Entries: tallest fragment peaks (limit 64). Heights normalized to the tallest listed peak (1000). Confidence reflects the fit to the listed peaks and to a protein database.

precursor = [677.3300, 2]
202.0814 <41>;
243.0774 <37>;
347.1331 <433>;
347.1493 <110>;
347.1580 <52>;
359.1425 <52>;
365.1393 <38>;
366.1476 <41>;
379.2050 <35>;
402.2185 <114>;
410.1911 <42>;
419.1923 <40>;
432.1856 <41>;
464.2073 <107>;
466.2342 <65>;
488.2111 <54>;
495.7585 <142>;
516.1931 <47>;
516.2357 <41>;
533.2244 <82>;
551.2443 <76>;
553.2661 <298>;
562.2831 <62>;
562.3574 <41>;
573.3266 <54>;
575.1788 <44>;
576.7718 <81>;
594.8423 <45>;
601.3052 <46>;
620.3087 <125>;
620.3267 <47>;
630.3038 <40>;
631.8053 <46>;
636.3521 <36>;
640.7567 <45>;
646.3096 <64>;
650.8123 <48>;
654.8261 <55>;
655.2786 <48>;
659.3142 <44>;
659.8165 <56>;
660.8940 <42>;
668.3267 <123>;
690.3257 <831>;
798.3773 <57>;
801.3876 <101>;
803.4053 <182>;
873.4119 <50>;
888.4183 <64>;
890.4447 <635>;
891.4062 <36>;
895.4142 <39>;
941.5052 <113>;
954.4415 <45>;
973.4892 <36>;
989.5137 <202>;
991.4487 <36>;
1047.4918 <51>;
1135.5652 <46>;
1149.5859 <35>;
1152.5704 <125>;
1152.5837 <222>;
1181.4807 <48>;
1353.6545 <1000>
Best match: [+57.0215]-GSYVSIHSSGFR
Certainty: likely, 75%
Close rivals: none in contention
Identified fragments: 202.0814 (b2), 347.1331 (b3-18), 365.1393 (b3), 379.2050 (y3), 402.2185 (y7^2), 464.2073 (b4), 466.2342 (y4), 551.2443 (b5), 553.2661 (y5), 620.3087 (y11^2), 646.3096 (b6-18), 668.3267 (parent-18^2), 690.3257 (y6), 801.3876 (b7), 803.4053 (y7), 873.4119 (y8-17), 888.4183 (b8), 890.4447 (y8), 989.5137 (y9), 1135.5652 (y10-17), 1152.5837 (y10), 1353.6545 (parent)

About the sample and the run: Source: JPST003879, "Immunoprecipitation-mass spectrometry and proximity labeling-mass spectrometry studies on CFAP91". Derived from Mus musculus. Enzyme: trypsin.